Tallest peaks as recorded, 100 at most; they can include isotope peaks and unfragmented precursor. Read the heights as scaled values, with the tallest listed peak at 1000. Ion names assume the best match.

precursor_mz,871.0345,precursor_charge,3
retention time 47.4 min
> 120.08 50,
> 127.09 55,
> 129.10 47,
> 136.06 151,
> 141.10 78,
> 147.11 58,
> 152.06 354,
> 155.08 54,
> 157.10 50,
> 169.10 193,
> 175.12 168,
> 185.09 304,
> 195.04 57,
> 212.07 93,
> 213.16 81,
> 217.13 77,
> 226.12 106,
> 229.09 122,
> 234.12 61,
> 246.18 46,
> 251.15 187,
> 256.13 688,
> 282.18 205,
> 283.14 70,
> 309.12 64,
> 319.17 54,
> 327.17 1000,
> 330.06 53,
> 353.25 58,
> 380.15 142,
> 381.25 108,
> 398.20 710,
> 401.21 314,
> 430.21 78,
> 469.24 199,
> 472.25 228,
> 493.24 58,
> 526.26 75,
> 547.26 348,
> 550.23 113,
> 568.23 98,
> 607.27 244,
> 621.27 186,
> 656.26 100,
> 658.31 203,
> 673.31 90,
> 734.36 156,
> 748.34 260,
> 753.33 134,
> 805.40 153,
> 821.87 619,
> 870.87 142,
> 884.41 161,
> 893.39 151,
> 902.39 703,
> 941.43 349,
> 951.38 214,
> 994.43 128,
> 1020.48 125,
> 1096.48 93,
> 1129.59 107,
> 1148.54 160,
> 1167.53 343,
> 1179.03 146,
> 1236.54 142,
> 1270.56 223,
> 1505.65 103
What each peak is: 175.12 y1 +R | 401.21 y3 +PE | 472.25 y4 +A | 658.31 y6 +GE | 884.41 y8 +PE | 941.43 y9 +G | 1167.53 y11 +PE | 951.38 y19++ | 185.09 b2 +(ac)-AA | 256.13 b3 +A | 327.17 b4 +A | 398.20 b5 +A | 469.24 b6 +A | 526.26 b7 +G | 1236.54 y12-H3PO4 | 1505.65 y15-H3PO4 | 753.33 y15-H3PO4++ | 902.39 y19-H3PO4++ | 994.43 y21-H3PO4++ | 157.10 a2 | 127.09 int(GP-CO) | 141.10 int(AP-CO) | 155.08 int(GP) | 169.10 int(AP) | 226.12 int(AGP)
Ranking:
* (ac)-AAAAAAGPSPGSGPGDS(ph)PEGPEGEAPER (0.99)
Modified residues: acetylation on the N-terminus and phosphorylation on S17
Elemental formula: C104H160N31O46P
Monoisotopic mass: 2610.0871 Da
Backbone bonds with an ion: 14 of 27
Protein match: Vacuolar protein sorting-associated protein 51 homolog (VPS51, Q9UID3)
Order not shown by the fragments: A1-A2, P8-S9, P10-S17, P18-E19, P21-E22, G23-E24, P26-E27

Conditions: The sample under study is from Homo sapiens. Sample conditions: material: cancer cell line. The digesting enzyme was trypsin. The spectra were recorded on Q Exactive Plus.